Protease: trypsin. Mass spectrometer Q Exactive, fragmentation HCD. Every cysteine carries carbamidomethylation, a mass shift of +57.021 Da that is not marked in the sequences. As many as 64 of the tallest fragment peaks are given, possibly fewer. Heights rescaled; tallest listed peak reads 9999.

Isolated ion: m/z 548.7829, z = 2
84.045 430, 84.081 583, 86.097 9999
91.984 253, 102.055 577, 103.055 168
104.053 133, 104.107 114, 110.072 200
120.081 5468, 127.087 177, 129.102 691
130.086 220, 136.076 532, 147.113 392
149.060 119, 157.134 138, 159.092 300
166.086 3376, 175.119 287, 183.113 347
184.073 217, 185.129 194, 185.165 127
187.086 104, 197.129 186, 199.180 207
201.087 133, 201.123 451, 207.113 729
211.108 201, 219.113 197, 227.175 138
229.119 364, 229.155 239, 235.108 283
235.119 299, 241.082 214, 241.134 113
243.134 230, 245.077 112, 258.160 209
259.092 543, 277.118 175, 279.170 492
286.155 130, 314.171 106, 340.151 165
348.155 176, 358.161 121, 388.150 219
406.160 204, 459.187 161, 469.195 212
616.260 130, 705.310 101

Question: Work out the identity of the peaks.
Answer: imm E-H2O (84.05), imm L/I (86.10), a1 (102.06), imm F (120.08), internal AL-CO (157.13), y1 (166.09), internal AL (185.13), internal LL-CO (199.18), a2 (201.12), b2-H2O (211.11), internal FA (219.11), internal LL (227.18), b2 (229.12), internal EE-H2O (241.08), internal EE (259.09), internal EF (277.12), y2 (279.17), b3-H2O (340.15), internal EFA (348.16), b3 (358.16), internal EEF-H2O (388.15), internal EEF (406.16), b4-H2O (469.20), b5-H2O (616.26), b6 (705.31)

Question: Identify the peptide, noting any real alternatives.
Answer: {"EVEEFALLF": 0.98}

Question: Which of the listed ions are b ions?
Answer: b2, b3 and b6.

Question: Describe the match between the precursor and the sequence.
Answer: Calc. m/z 548.7817, error +2.2 ppm.